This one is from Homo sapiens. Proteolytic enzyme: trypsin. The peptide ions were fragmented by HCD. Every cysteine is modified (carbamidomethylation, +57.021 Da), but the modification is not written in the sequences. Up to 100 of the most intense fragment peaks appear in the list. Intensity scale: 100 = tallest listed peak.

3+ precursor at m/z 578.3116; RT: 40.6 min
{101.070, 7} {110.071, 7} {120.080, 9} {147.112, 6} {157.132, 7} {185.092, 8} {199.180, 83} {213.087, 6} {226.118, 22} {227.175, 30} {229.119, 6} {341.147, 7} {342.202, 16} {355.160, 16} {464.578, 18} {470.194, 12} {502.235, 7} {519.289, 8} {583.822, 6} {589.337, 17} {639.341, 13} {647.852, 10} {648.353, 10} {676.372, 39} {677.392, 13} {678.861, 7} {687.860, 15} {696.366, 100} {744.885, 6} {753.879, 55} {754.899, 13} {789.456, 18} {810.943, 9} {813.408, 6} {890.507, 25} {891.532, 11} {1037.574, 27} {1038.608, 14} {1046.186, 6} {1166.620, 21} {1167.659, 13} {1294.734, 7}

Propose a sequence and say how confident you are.
LLDPQEFTLSGTQRK - 99%

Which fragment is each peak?
199.18 = a2 | 753.88 = y13++ | 676.37 = y6 | 227.18 = b2 | 1037.57 = y9 | 890.51 = y8 | 226.12 = int. PQ | 1166.62 = y10 | 464.58 = y12+++ | 789.46 = y7 | 589.34 = y5 | 355.16 = int. PQE | 342.20 = b3 | 687.86 = y12-NH3++ | 120.08 = Imm-F | 185.09 = int. DP-CO | 519.29 = y9++ | 341.15 = int. DPQ | 101.07 = Imm-Q | 744.89 = y13-H2O++ | 213.09 = int. DP | 229.12 = int. LD | 147.11 = y1